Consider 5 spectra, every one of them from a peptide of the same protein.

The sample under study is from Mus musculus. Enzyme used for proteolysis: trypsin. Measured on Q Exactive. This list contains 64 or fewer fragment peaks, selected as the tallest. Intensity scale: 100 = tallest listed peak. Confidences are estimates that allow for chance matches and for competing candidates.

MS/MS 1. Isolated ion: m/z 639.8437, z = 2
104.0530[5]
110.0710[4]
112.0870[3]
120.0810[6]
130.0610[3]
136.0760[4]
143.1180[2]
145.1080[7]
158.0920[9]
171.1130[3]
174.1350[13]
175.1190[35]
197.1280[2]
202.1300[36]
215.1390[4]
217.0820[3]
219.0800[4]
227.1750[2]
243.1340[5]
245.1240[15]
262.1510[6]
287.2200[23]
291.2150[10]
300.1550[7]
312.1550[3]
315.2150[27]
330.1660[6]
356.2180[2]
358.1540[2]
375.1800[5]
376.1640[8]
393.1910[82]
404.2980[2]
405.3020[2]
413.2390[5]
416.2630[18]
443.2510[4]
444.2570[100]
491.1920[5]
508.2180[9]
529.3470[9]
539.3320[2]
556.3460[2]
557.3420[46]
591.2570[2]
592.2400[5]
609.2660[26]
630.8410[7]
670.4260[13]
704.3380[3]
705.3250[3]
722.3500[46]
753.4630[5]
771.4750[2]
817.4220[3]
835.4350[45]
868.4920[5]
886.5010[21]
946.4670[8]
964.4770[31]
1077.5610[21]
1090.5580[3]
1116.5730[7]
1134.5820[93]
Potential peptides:
1) [+144.1021]-GLEILTDMSR (prob. 0.99)
Assignments:
| m/z | ion |
|---|---|
| 104.0530 | M immonium |
| 112.0870 | R-NH3 immonium |
| 145.1080 | tag ion |
| 158.0920 | y1-NH3 |
| 174.1350 | a1 |
| 175.1190 | y1 |
| 197.1280 | internal LT-H2O |
| 202.1300 | b1 |
| 215.1390 | internal LT |
| 217.0820 | internal TD |
| 219.0800 | internal MS |
| 227.1750 | internal IL |
| 243.1340 | internal LE |
| 245.1240 | y2-NH3 |
| 262.1510 | y2 |
| 287.2200 | a2 |
| 312.1550 | internal LTD-H2O |
| 315.2150 | b2 |
| 330.1660 | internal LTD |
| 356.2180 | internal LEI |
| 375.1800 | y3-H2O |
| 376.1640 | y3-NH3 |
| 393.1910 | y3 |
| 416.2630 | a3 |
| 443.2510 | internal ILTD |
| 444.2570 | b3 |
| 491.1920 | y4-NH3 |
| 508.2180 | y4 |
| 529.3470 | a4 |
| 539.3320 | b4-H2O |
| 557.3420 | b4 |
| 591.2570 | y5-H2O |
| 592.2400 | y5-NH3 |
| 609.2660 | y5 |
| 630.8410 | prec-H2O++ |
| 670.4260 | b5 |
| 704.3380 | y6-H2O |
| 705.3250 | y6-NH3 |
| 722.3500 | y6 |
| 753.4630 | b6-H2O |
| 771.4750 | b6 |
| 817.4220 | y7-H2O |
| 835.4350 | y7 |
| 868.4920 | b7-H2O |
| 886.5010 | b7 |
| 946.4670 | y8-H2O |
| 964.4770 | y8 |
| 1077.5610 | y9 |

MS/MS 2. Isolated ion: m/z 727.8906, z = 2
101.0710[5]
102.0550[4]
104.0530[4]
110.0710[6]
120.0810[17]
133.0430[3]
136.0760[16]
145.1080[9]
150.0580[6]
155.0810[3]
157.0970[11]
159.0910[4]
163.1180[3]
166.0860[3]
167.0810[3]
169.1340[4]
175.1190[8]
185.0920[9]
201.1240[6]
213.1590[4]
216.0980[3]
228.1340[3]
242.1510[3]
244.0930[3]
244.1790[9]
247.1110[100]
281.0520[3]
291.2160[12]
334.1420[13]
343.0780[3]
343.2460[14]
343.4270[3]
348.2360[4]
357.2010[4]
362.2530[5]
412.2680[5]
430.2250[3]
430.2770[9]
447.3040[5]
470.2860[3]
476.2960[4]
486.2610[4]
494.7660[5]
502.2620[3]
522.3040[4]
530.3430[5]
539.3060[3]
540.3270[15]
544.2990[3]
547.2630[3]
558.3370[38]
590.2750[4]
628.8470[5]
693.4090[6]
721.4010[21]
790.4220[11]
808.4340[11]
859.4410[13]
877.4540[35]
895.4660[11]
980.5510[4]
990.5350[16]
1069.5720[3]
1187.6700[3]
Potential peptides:
1) [+144.1021]-VVSQYSSLLSPM (prob. 0.99)
Assignments:
| m/z | ion |
|---|---|
| 101.0710 | Q immonium |
| 104.0530 | M immonium |
| 136.0760 | Y immonium |
| 145.1080 | tag ion |
| 150.0580 | y1 |
| 157.0970 | internal SP-CO |
| 167.0810 | internal SP-H2O |
| 185.0920 | internal SP |
| 201.1240 | internal SL |
| 216.0980 | internal SQ |
| 244.1790 | b1 |
| 247.1110 | y2 |
| 334.1420 | y3 |
| 343.2460 | b2 |
| 412.2680 | b3-H2O |
| 430.2770 | b3 |
| 530.3430 | a4 |
| 540.3270 | b4-H2O |
| 558.3370 | b4 |
| 693.4090 | a5 |
| 721.4010 | b5 |
| 790.4220 | b6-H2O |
| 808.4340 | b6 |
| 877.4540 | b7-H2O |
| 895.4660 | b7 |
| 990.5350 | b8-H2O |

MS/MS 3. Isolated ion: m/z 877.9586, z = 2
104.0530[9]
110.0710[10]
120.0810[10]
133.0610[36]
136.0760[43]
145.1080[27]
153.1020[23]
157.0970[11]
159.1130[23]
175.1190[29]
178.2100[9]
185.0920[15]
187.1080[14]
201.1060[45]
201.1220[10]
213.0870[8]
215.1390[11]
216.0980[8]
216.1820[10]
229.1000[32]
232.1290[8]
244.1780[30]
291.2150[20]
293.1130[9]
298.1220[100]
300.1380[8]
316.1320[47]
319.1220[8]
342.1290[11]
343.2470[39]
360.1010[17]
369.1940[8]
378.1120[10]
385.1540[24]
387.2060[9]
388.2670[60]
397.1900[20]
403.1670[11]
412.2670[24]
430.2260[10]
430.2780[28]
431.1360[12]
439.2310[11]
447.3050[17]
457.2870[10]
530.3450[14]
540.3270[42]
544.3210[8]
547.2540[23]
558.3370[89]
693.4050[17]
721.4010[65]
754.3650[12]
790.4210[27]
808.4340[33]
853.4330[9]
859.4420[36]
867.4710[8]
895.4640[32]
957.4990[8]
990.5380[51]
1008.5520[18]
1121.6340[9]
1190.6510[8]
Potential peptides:
1) [+144.1021]-VVSQYSSLLSPMSVN (prob. 0.99)
Assignments:
| m/z | ion |
|---|---|
| 104.0530 | M immonium |
| 133.0610 | y1 |
| 136.0760 | Y immonium |
| 145.1080 | tag ion |
| 157.0970 | internal SP-CO |
| 159.1130 | internal VS-CO |
| 185.0920 | internal SP |
| 187.1080 | internal VS |
| 201.1060 | internal PM-CO |
| 201.1220 | internal SL |
| 216.0980 | internal SQ |
| 216.1820 | a1 |
| 229.1000 | internal PM |
| 232.1290 | y2 |
| 244.1780 | b1 |
| 298.1220 | internal SPM-H2O |
| 316.1320 | internal SPM |
| 343.2470 | b2 |
| 403.1670 | internal SPMS |
| 412.2670 | b3-H2O |
| 430.2780 | b3 |
| 530.3450 | a4 |
| 540.3270 | b4-H2O |
| 547.2540 | y5 |
| 558.3370 | b4 |
| 693.4050 | a5 |
| 721.4010 | b5 |
| 790.4210 | b6-H2O |
| 808.4340 | b6 |
| 867.4710 | a7 |
| 895.4640 | b7 |
| 990.5380 | b8-H2O |
| 1008.5520 | b8 |
| 1121.6340 | b9 |
| 1190.6510 | b10-H2O |

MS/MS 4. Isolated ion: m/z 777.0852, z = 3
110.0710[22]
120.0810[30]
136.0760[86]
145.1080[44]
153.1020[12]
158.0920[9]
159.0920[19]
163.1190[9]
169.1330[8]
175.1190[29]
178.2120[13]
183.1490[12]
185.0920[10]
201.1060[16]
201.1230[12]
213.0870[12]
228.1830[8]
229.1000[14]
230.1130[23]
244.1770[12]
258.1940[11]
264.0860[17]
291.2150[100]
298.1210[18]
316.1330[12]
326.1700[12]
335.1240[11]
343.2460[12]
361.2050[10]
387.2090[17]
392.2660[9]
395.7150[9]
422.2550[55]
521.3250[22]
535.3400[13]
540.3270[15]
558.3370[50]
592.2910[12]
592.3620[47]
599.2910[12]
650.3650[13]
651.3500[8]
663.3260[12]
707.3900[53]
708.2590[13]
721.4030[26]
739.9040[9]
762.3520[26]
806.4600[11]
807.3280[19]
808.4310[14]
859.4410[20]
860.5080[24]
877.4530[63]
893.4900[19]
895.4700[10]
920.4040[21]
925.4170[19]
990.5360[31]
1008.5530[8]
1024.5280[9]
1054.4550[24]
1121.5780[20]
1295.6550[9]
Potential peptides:
1) [+144.1021]-VVSQYSSLLSPMSVN[+0.9840]AVMK[+144.1021] (prob. 0.99)
Assignments:
| m/z | ion |
|---|---|
| 136.0760 | Y immonium |
| 145.1080 | tag ion |
| 185.0920 | internal SP |
| 201.1060 | internal PM-CO |
| 201.1230 | internal SL |
| 229.1000 | internal PM |
| 244.1770 | b1 |
| 291.2150 | y1 |
| 298.1210 | internal SPM-H2O |
| 316.1330 | internal SPM |
| 343.2460 | b2 |
| 422.2550 | y2 |
| 521.3250 | y3 |
| 540.3270 | b4-H2O |
| 558.3370 | b4 |
| 592.3620 | y4 |
| 707.3900 | y5 |
| 721.4030 | b5 |
| 806.4600 | y6 |
| 808.4310 | b6 |
| 877.4530 | b7-H2O |
| 893.4900 | y7 |
| 895.4700 | b7 |
| 990.5360 | b8-H2O |
| 1008.5530 | b8 |
| 1024.5280 | y8 |
| 1121.5780 | y9 |

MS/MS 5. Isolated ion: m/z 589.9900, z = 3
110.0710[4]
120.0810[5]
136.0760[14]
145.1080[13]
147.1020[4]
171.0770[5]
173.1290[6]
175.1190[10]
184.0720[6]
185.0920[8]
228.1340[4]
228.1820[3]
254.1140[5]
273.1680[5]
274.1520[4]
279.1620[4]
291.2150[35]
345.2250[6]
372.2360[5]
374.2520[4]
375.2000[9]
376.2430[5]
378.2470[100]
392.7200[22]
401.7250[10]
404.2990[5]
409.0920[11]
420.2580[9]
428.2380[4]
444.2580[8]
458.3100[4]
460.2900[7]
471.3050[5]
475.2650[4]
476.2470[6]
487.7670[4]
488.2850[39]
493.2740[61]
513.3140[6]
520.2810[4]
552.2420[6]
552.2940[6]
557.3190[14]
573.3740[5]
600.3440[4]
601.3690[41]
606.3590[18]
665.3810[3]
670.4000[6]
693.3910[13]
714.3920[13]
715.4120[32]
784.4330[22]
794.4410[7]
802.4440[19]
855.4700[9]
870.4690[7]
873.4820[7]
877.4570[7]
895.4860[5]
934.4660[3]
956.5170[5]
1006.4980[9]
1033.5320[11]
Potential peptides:
1) [+144.1021]-ETLLNSATTSLN[+0.9840]SK[+144.1021] (prob. 0.99)
Assignments:
| m/z | ion |
|---|---|
| 145.1080 | tag ion |
| 228.1340 | internal LN |
| 274.1520 | b1 |
| 291.2150 | y1 |
| 375.2000 | b2 |
| 378.2470 | y2 |
| 460.2900 | a3 |
| 475.2650 | y3-H2O |
| 476.2470 | y3-NH3 |
| 488.2850 | b3 |
| 493.2740 | y3 |
| 573.3740 | a4 |
| 601.3690 | b4 |
| 606.3590 | y4 |
| 693.3910 | y5 |
| 715.4120 | b5 |
| 784.4330 | b6-H2O |
| 794.4410 | y6 |
| 802.4440 | b6 |
| 855.4700 | b7-H2O |
| 873.4820 | b7 |
| 895.4860 | y7 |
| 956.5170 | b8-H2O |

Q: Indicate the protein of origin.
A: T-complex protein 1 subunit delta (Cct4, P80315).

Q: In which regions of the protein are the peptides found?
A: GLEILTDMSR (144-153), ETLLNSATTSLNSK (161-174), VVSQYSSLLSPM (175-186), VVSQYSSLLSPMSVN (175-189), VVSQYSSLLSPMSVNAVMK (175-193).

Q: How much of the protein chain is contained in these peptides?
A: Covered: 43 of 539 residues = 8%.